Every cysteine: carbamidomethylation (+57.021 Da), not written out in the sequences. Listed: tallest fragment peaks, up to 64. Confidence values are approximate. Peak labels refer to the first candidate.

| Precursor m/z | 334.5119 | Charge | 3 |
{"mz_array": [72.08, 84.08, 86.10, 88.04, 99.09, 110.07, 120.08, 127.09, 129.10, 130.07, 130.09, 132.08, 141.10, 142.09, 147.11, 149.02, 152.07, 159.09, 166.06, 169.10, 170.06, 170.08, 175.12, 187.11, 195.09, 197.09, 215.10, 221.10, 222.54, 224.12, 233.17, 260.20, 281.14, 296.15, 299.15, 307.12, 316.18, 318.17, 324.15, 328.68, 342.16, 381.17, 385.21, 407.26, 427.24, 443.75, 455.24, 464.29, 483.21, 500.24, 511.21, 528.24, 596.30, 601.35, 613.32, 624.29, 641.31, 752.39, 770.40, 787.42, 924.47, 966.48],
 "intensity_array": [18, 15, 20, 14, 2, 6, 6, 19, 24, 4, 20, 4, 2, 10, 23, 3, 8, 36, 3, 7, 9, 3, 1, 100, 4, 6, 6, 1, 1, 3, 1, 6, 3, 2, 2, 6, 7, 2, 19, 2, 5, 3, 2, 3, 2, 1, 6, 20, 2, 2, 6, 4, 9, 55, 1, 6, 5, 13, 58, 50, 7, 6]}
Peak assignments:
72.08,imm V
84.08,imm K-NH3
86.10,imm L/I
88.04,a1
110.07,imm H
120.08,imm F
129.10,y1-H2O
130.09,y1-NH3
147.11,y1
159.09,imm W
187.11,a2
195.09,int. HG
197.09,b2-H2O
215.10,b2
260.20,y2
324.15,int. WH
342.16,int. HGF
381.17,int. WHG
407.26,y3
443.75,y7(2+)
455.24,int. HGFI
464.29,y4
528.24,int. WHGF
601.35,y5
770.40,y6-NH3
787.42,y6
Leading candidate: DVWHGFIK
ID confidence: 99%
Alternatives: none
Modified residues: none; Elemental formula: C49H68N12O11; Precursor error: +0.8 ppm; Share of listed intensity explained: 76%; Backbone bonds with an ion: 7 of 7; Neutral mass: 1000.514 Da; Residues whose order the peaks leave open: none

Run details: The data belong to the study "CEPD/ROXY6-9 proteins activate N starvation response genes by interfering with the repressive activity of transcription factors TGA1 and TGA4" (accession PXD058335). Sample organism: Arabidopsis thaliana. Enzymatic digestion was performed using trypsin. Data were collected on Q Exactive HF. Multiply charged fragments may be listed at their singly charged m/z, since the data were charge-deconvoluted.